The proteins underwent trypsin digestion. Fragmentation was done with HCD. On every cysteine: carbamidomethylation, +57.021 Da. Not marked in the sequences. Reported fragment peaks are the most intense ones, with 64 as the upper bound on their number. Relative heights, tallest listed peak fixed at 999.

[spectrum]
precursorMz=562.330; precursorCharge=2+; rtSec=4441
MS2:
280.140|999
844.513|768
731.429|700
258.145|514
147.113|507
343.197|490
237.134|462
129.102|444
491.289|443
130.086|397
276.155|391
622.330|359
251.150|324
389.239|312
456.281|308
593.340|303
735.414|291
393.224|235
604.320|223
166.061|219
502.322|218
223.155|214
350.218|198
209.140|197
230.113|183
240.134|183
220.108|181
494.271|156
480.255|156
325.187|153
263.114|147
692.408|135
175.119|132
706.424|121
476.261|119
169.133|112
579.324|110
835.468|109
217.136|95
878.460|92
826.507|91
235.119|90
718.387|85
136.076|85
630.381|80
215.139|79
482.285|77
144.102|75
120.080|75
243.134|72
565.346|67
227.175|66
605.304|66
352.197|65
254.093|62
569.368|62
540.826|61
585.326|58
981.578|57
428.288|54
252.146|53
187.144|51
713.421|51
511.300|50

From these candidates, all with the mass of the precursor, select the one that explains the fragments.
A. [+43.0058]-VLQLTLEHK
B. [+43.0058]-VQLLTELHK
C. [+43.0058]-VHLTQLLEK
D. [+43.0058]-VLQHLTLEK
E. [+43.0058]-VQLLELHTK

C, which is [+43.0058]-VHLTQLLEK. b and y ions matched: 3 for A, 3 for B, 14 for C, 6 for D and 3 for E.

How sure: very high
Labelled peaks: y1-H2O 129.102, y1-NH3 130.086, y1 147.113, int(LT-CO) 187.144, int(LT) 215.139, int(HL-CO) 223.155, int(LL) 227.175, int(TQ) 230.113, int(LE) 243.134, int(HL) 251.150, a2 252.146, y2-H2O 258.145, y2 276.155, b2 280.140, int(LTQ-H2O) 325.187, int(LTQ) 343.197, int(HLT) 352.197, y3 389.239, b3 393.224, int(LTQL) 456.281, b4-H2O 476.261, int(HLTQ) 480.255, y8-H2O^2 482.285, y8^2 491.289, b4 494.271, y4 502.322, b5-H2O 604.320, b5-NH3 605.304, b5 622.330, y5 630.381, y6-H2O 713.421, b6-NH3 718.387, y6 731.429, b6 735.414, y7-H2O 826.507, y7 844.513, y8 981.578